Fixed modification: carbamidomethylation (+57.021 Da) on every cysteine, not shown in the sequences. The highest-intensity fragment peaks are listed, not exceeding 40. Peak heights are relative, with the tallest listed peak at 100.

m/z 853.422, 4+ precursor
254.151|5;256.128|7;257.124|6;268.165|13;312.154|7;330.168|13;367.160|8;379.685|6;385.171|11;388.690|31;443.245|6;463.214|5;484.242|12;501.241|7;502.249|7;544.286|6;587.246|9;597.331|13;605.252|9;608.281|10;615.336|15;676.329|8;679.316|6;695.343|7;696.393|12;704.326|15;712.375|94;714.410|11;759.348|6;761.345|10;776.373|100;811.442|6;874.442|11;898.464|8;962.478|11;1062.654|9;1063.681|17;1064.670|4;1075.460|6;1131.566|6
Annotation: {"y5": 608.281, "y6 +A": 679.316, "y7 +P": 776.373, "y7^2": 388.690, "y9 +SV": 962.478, "b5": 502.249, "b6 +L": 615.336, "b7 +V": 714.410, "b8 +P": 811.442, "y5-64": 544.286, "y7-64": 712.375, "y7-17": 759.348, "y7-18^2": 379.685, "b3-18": 268.165, "b5-18": 484.242, "b6-18": 597.331, "b7-18": 696.393, "internal-VPG": 254.151, "internal-PGT": 256.128, "internal-QQ": 257.124, "internal-LTD-18": 312.154, "internal-LTD": 330.168, "internal-PGTE": 385.171}
Peptide candidates:
1) ATLTDLVPGTEYGVGISAVM[Oxidation]NSQQSVPATM[Oxidation]NAR [0.90]
Molecular formula: C143H236N40O52S2 | Monoisotopic mass: 3409.6494 Da | Cleavages seen: 8 of 32 | Protein's organism: Felis catus | Order not shown by the fragments: A1-D5, G9-Q24, S25-V26, T29-R33

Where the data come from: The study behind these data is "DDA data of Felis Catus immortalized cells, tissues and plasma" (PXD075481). Sample species: Felis catus. Conditions of this sample: material: brain tissue; health: healthy. The enzyme used for digestion was trypsin. Fragmentation: HCD; instrument: Q Exactive HF.